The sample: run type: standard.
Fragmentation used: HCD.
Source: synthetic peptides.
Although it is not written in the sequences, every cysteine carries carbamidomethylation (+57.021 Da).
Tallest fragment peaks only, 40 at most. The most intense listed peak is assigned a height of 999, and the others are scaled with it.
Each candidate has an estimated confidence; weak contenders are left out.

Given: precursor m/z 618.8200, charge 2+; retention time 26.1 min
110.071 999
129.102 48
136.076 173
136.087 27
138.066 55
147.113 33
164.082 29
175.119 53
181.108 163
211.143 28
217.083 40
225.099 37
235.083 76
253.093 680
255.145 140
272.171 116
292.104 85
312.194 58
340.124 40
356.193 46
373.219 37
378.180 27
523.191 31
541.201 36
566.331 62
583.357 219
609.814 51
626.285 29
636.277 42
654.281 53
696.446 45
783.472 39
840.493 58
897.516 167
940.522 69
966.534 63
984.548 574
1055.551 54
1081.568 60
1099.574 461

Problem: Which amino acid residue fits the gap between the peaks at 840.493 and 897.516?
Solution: Measured gap 57.023 versus residue mass 57.021: a match to glycine (G).

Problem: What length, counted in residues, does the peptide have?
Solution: It has 12 residues.

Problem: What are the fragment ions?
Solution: {"175.119": "y1", "272.171": "y2", "373.219": "y3", "583.357": "y5", "696.446": "y6", "783.472": "y7", "840.493": "y8", "897.516": "y9", "984.548": "y10", "1099.574": "y11", "253.093": "b2", "340.124": "b3", "541.201": "b6", "654.281": "b7", "255.145": "y2-NH3", "356.193": "y3-NH3", "566.331": "y5-NH3", "966.534": "y10-H2O", "1081.568": "y11-H2O", "235.083": "b2-H2O", "523.191": "b6-H2O", "636.277": "b7-H2O", "225.099": "a2", "626.285": "a7", "609.814": "precursor-H2O 2+", "211.143": "internal-LP", "312.194": "internal-PLT", "110.071": "immonium H"}

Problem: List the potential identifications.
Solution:
* HDSGGSLPLTPR	very high, 99%

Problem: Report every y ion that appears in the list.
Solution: y1, y2, y3, y5, y6, y7, y8, y9, y10 and y11.

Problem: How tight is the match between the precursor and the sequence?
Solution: Using the theoretical m/z of 618.8202, one obtains an error of -0.3 ppm.

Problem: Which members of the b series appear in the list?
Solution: b2, b3, b6 and b7.